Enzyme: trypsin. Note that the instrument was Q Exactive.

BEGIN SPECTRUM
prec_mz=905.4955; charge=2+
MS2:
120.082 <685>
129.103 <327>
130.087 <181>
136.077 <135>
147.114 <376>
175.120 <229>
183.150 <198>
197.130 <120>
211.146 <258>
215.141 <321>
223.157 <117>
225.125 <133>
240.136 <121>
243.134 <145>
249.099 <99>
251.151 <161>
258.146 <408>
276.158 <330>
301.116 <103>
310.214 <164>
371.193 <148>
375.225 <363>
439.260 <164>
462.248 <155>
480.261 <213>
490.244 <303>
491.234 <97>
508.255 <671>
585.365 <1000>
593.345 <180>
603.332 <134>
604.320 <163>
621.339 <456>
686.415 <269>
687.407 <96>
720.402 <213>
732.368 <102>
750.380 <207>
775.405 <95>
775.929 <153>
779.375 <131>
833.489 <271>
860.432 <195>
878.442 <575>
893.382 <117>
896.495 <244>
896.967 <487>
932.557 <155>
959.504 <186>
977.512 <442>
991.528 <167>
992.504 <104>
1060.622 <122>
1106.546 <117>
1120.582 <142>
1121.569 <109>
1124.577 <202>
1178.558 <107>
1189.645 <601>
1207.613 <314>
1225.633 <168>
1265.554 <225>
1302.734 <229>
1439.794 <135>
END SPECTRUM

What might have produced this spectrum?
ELQHIEQVFTPLVEK
Match confidence: confident, 99%

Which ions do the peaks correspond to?
imm. F = 120.082; y1-18 = 129.103; y1-17 = 130.087; y1 = 147.114; int(PL-28) = 183.150; int(PL) = 211.146; a2 = 215.141; int(HI-28) = 223.157; b2-18 = 225.125; b2 = 243.134; int(HI) = 251.151; y2-18 = 258.146; y2 = 276.158; int(PLV) = 310.214; b3 = 371.193; y3 = 375.225; int(PLVE) = 439.260; b8-18(2+) = 480.261; b4-18 = 490.244; b4-17 = 491.234; b4 = 508.255; y5 = 585.365; a5 = 593.345; b5-18 = 603.332; b5-17 = 604.320; b5 = 621.339; y6 = 686.415; y12(2+) = 720.402; b6-18 = 732.368; b6 = 750.380; y13-17(2+) = 775.929; y7 = 833.489; b7-18 = 860.432; b7 = 878.442; precursor-18(2+) = 896.495; precursor-17(2+) = 896.967; y8 = 932.557; b8-18 = 959.504; b8 = 977.512; y9 = 1060.622; b9 = 1124.577; y10 = 1189.645; b10-18 = 1207.613; b10 = 1225.633; y11 = 1302.734; y12 = 1439.794

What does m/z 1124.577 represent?
The peak at m/z 1124.577 comes from b9, that is, the first 9 residues (ELQHIEQVF), charge 1+.